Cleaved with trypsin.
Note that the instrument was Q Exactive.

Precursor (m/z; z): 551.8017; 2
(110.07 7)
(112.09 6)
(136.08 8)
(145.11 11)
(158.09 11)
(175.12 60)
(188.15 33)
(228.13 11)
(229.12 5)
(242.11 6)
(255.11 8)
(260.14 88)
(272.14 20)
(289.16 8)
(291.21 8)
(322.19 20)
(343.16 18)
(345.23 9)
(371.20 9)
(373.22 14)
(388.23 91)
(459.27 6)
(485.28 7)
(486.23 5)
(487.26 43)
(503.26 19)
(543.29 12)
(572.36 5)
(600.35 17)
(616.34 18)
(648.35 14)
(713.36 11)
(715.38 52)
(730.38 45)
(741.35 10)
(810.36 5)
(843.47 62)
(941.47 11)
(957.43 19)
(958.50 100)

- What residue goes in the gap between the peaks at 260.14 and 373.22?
  It works out to 113.08, which fits leucine or isoleucine (L/I) (residue mass 113.08).

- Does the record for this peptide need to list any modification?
  The answer is yes: an iTRAQ 4-plex tag on the N-terminus.

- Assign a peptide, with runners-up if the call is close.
  1) (itraq4)-DINLDVNR 0.99

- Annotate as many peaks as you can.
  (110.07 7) [n/a]
(112.09 6) [imm. R-NH3]
(136.08 8) [n/a]
(145.11 11) [intact tag]
(158.09 11) [y1-NH3]
(175.12 60) [y1]
(188.15 33) [n/a]
(228.13 11) [internal IN]
(229.12 5) [internal LD]
(242.11 6) [n/a]
(255.11 8) [n/a]
(260.14 88) [b1]
(272.14 20) [y2-NH3]
(289.16 8) [y2]
(291.21 8) [n/a]
(322.19 20) [n/a]
(343.16 18) [internal NLD]
(345.23 9) [a2]
(371.20 9) [y3-NH3]
(373.22 14) [b2]
(388.23 91) [y3]
(459.27 6) [a3]
(485.28 7) [n/a]
(486.23 5) [y4-NH3]
(487.26 43) [b3]
(503.26 19) [y4]
(543.29 12) [precursor-NH3++]
(572.36 5) [a4]
(600.35 17) [b4]
(616.34 18) [y5]
(648.35 14) [n/a]
(713.36 11) [y6-NH3]
(715.38 52) [b5]
(730.38 45) [y6]
(741.35 10) [n/a]
(810.36 5) [n/a]
(843.47 62) [y7]
(941.47 11) [n/a]
(957.43 19) [n/a]
(958.50 100) [n/a]

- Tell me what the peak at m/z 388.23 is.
  The identity of the m/z 388.23 peak is y3: the last 3 residues (VNR), charge 1+.